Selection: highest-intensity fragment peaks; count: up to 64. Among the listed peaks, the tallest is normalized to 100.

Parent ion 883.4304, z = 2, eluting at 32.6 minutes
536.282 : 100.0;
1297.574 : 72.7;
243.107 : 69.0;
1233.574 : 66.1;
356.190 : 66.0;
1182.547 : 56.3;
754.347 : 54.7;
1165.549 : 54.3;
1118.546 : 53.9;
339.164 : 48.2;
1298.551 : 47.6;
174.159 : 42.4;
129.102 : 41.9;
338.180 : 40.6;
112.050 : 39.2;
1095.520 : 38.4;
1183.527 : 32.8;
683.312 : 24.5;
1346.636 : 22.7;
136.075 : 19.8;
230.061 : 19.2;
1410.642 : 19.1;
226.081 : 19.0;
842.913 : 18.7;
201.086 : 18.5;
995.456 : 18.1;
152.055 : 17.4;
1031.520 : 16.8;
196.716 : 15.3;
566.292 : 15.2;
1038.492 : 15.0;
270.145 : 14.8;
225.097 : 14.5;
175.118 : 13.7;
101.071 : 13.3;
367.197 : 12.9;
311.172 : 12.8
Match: QNLLDSGGNLAM[+15.9949]PTYR - firm
Formula: C74H120N22O26S; Mass error: -0.1 ppm; Protein match: Membrane protein insertase YidC (yidC, Q9KVY4); Species: Vibrio cholerae; Order not fixed by the main ion series: Q1-N2, G8-L10, P13-T14
Identified fragments: 101.071 is a1, 136.075 is immonium Y, 175.118 is y1, 225.097 is b2-H2O, 226.081 is b2-NH3, 243.107 is b2, 338.180 is y2, 339.164 is b3-NH3, 356.190 is b3, 536.282 is y4, 566.292 is b5-H2O, 683.312 is y5, 754.347 is y6, 1031.520 is y10-CH4SO, 1038.492 is y9, 1095.520 is y10, 1118.546 is y11-CH4SO, 1182.547 is y11, 1233.574 is y12-CH4SO, 1297.574 is y12

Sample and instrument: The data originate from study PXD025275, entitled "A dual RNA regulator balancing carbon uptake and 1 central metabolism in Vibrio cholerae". Taxonomy: Vibrio cholerae O1 biovar El Tor str. N16961. Experimental condition: material: cell lysate immunoprecipitate; genotype: wild type with SPA-tagged vcdP over-expression plasmid; treatment: anti-FLAG pull-down; medium: LB; time: mid-log phase. Digestion enzyme: trypsin. Acquisition: HCD on Q Exactive Plus.